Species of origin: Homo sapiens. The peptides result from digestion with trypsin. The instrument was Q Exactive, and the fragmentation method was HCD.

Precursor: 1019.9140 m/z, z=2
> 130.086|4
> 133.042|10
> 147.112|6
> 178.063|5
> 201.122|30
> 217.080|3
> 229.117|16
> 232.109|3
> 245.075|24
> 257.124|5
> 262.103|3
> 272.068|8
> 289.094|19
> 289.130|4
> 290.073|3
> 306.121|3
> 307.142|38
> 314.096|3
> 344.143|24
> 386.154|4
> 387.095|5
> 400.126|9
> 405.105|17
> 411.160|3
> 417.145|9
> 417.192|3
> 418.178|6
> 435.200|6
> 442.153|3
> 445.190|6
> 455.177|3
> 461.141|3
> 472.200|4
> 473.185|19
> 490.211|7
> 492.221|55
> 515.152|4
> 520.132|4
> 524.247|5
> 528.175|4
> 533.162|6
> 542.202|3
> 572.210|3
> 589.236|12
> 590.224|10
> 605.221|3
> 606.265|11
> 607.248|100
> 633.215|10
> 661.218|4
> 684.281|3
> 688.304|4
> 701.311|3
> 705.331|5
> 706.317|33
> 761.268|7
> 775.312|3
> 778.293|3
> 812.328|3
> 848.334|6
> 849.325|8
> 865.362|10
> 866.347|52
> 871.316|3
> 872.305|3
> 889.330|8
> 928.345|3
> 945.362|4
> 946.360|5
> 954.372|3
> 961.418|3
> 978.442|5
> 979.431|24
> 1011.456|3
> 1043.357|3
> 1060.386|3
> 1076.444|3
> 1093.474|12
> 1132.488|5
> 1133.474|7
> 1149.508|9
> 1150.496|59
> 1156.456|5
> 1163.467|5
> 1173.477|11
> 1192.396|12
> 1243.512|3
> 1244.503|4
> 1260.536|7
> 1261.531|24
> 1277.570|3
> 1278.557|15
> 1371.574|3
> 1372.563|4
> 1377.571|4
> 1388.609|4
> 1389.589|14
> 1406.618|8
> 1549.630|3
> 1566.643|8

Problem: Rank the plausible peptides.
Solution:
1) DIDEC[Carbamidomethyl]QQGNLC[Carbamidomethyl]VN[Deamidated]GQC[Carbamidomethyl]K (high, 99%)

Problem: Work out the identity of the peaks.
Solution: 147.112 y1, 307.142 y2, 435.200 y3, 492.221 y4, 607.248 y5, 706.317 y6, 866.347 y7, 979.431 y8, 490.211 y8 2+, 1093.474 y9, 1150.496 y10, 1278.557 y11, 1406.618 y12, 1566.643 y13, 848.334 y14 2+, 229.117 b2, 344.143 b3, 473.185 b4, 633.215 b5, 761.268 b6, 889.330 b7, 946.360 b8, 1060.386 b9, 1173.477 b10, 130.086 y1-NH3, 289.130 y2-H2O, 417.192 y3-H2O, 418.178 y3-NH3, 590.224 y5-NH3, 849.325 y7-NH3, 1076.444 y9-NH3, 1133.474 y10-NH3, 1261.531 y11-NH3, 1389.589 y12-NH3, 1549.630 y13-NH3, 775.312 y13-NH3 2+, 455.177 b4-H2O, 871.316 b7-H2O, 872.305 b7-NH3, 928.345 b8-H2O, 1043.357 b9-NH3, 1156.456 b10-NH3, 201.122 a2, 445.190 a4, 605.221 a5, 217.080 internal DE-CO, 245.075 internal DE, 257.124 internal QQ, 289.094 internal C[Carbamidomethyl]Q, 387.095 internal DEC[Carbamidomethyl]-H2O, 405.105 internal DEC[Carbamidomethyl], 461.141 internal N[Deamidated]GQC[Carbamidomethyl], 533.162 internal DEC[Carbamidomethyl]Q, 133.042 immonium C(cam)